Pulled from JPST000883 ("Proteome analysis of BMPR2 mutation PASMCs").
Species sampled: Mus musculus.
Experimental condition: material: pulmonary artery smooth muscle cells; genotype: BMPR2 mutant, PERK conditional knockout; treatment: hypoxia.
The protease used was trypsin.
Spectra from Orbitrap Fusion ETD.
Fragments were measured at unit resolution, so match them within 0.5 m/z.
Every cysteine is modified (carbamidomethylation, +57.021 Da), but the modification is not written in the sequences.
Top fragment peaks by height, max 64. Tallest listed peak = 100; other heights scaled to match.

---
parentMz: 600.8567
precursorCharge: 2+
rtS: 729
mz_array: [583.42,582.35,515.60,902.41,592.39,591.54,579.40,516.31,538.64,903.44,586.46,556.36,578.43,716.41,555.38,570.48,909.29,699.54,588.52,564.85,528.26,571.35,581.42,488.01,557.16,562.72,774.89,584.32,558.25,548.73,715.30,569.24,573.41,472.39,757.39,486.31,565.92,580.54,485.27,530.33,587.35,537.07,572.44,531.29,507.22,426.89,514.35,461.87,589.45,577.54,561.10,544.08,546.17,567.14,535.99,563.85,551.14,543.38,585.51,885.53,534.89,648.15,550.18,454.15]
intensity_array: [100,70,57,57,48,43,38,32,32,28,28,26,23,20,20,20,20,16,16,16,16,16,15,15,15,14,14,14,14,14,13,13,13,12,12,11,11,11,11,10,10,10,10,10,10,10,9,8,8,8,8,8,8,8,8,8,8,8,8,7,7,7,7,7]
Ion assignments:
530.33	y4
716.41	y6 +SV
902.41	y8 +GE
485.27	b5
591.54	precursor-18^2+
903.44	y8 isotope
Proposed peptides:
- GLKGESVNKLR, 0.98
Modifications: none
Monoisotopic mass: 1199.6986 Da
Precursor error: +0.2 ppm
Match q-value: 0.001
Observed mass: 1199.699 Da